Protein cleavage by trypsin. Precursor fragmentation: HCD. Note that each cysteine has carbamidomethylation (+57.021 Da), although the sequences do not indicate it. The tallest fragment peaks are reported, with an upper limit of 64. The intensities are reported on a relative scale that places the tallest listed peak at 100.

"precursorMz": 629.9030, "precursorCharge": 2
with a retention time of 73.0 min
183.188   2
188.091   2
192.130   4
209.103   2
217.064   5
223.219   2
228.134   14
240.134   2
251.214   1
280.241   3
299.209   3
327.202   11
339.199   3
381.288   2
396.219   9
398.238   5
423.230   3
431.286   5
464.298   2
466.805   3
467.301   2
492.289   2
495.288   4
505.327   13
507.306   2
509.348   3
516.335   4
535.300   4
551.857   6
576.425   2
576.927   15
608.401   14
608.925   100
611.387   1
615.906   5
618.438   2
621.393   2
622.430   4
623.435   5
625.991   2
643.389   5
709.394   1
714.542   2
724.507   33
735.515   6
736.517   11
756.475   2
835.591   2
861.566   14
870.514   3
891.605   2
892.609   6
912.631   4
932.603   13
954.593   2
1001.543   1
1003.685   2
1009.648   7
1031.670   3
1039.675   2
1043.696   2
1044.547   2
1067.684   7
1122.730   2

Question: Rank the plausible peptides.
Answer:
* [Carbamyl]-LAVAHPLLLLR, 0.99

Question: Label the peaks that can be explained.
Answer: 228.13 [b2]; 299.21 [a3]; 327.20 [b3]; 398.24 [b4]; 431.29 [y7^2+]; 466.81 [y8^2+]; 507.31 [a5]; 516.34 [y9^2+]; 535.30 [b5]; 551.86 [y10^2+]; 621.39 [prec-17^2+]; 724.51 [y6]; 861.57 [y7]; 932.60 [y8]; 1031.67 [y9]

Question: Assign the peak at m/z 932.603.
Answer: m/z 932.603 = y8; the last 8 residues (AHPLLLLR), charge 1+.

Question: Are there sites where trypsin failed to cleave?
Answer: No, none.